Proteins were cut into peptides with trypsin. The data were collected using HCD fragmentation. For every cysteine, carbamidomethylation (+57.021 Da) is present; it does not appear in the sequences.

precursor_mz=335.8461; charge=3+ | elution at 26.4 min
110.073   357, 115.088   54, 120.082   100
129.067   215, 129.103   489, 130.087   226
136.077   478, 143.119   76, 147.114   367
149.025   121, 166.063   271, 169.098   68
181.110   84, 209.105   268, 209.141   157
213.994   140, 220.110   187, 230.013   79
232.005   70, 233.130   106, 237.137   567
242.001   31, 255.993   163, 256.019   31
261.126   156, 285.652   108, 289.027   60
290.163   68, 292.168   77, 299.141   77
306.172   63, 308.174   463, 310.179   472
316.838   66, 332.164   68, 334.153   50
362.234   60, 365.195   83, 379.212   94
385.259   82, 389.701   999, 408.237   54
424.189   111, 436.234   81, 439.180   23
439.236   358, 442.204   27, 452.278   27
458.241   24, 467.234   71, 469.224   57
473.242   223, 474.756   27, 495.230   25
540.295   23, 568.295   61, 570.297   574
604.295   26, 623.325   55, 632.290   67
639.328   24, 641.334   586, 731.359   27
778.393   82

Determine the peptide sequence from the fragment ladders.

Precursor record: m/z 335.8461 | charge 3+ | neutral mass 1004.516 Da.

y ions read from the C-terminal end; the starting point is water plus a proton (19.018):
y1 147.114: +128.096 = K
y2 310.179: +163.065 = Y
y3 473.242: +163.063 = Y
y4 570.297: +97.055 = P
y5 641.334: +71.037 = A
y6 778.393: +137.059 = H
The gap from the last y ion to the whole peptide (MH+) is 227.13, which corresponds to possibly A + R, or L/I + N, or Q + V

Here is the b series, read from the N-terminus and starting from a proton (1.007):
b? 129.067: +128.060 = possibly Q, or A + G
b? 365.195: +236.128 = possibly H + V
b? 436.234: +71.039 = A

Across the two ladders, b 129.067 to the complement of y 778.393: 99.07 = V

So far the sequence reads [gap 128.060]VHAPYYK, with masses in place of the unread parts.

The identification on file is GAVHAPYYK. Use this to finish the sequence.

GA accounts for the 128.060 gap (calc. 128.059).
The peptide's calculated mass is 1004.508 Da.

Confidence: near certain, 99%
Annotation: Imm-H = 110.07; b2 = 129.07; y1-H2O = 129.10; y1-NH3 = 130.09; Imm-Y = 136.08; y1 = 147.11; internal AP = 169.10; internal HA-CO = 181.11; internal HA = 209.11; internal VH-CO = 209.14; internal PY-CO = 233.13; internal VH = 237.14; internal PY = 261.13; y4^2+ = 285.65; y2-H2O = 292.17; internal AVH = 308.17; y2 = 310.18; y8^3+ = 316.84; internal APY = 332.16; b4 = 365.20; internal AVHA = 379.21; y6^2+ = 389.70; a5 = 408.24; internal PYY = 424.19; b5 = 436.23; y7^2+ = 439.24; internal HAPY = 469.22; y3 = 473.24; y8^2+ = 474.76; internal APYY = 495.23; y4 = 570.30; y5 = 641.33; y6 = 778.39